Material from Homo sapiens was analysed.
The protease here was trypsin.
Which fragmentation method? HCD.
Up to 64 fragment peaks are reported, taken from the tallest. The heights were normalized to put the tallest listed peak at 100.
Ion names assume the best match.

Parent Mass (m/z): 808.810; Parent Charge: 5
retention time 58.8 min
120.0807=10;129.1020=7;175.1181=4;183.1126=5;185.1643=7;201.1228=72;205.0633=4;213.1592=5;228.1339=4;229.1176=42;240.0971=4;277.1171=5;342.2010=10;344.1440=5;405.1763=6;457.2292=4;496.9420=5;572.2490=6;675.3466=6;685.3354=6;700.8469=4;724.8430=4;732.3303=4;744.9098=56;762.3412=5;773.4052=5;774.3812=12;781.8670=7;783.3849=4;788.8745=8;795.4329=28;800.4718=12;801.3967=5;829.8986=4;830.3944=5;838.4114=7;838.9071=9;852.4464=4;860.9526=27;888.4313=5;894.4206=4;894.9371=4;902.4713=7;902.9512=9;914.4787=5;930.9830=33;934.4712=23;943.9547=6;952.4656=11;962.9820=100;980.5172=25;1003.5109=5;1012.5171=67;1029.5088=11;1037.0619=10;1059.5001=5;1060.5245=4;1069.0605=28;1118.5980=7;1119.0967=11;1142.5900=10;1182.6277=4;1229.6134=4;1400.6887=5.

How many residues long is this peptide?
Its length is 35 residues.

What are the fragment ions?
175.1181: y1 +R, 800.4718: y6, 744.9098: y12 2+, 496.9420: y12 3+, 795.4329: y13 2+ +T, 860.9526: y14 2+ +M, 934.4712: y15 2+ +M(ox), 962.9820: y16 2+ +G, 1012.5171: y17 2+ +V, 675.3466: y17 3+, 1069.0605: y18 2+ +I, 1118.5980: y19 2+ +V, 1182.6277: y20 2+ +Q, 229.1176: b2 +DL, 342.2010: b3 +I, 457.2292: b4 +D, 572.2490: b5 +D, 685.3354: b6 +L, 1029.5088: b9 +KSE, 1142.5900: b10 +L, 1229.6134: b11 +S, 1400.6887: b13 +GN, 700.8469: b13 2+, 774.3812: b14 2+ +F, 838.9071: b15 2+ +E, 952.4656: b17 2+ +QV, 852.4464: y14-NH3 2+, 902.4713: y15-CH4SO 2+, 930.9830: y16-CH4SO 2+, 980.5172: y17-CH4SO 2+, 1003.5109: y17-H2O 2+, 1037.0619: y18-CH4SO 2+, 829.8986: b15-H2O 2+, 830.3944: b15-NH3 2+, 894.4206: b16-NH3 2+, 943.9547: b17-NH3 2+, 201.1228: a2, 185.1643: internal-VI-CO, 205.0633: internal-GM(ox), 213.1592: internal-VI, 228.1339: internal-QV, 277.1171: internal-FE, 344.1440: internal-IDD, 405.1763: internal-FEQ, 120.0807: imm. F, 1119.0967: y19 2+ isotope

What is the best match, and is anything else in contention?
DLIDDLKSELSGNFEQVIVGM(ox)MTPTVLYDVQELRR
Confidence in the match: 90%
Not ruled out: DLIDDLKSELSGNFEQVIVGMM(ox)TPTVLYDVQELRR (prob. 5%)

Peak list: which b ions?
b2, b3, b4, b5, b6, b9, b10, b11, b13, b14, b15 and b17.

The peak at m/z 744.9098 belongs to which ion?
The signal at m/z 744.9098 is annotated y12 2+: the last 12 residues (PTVLYDVQELRR), charge 2+.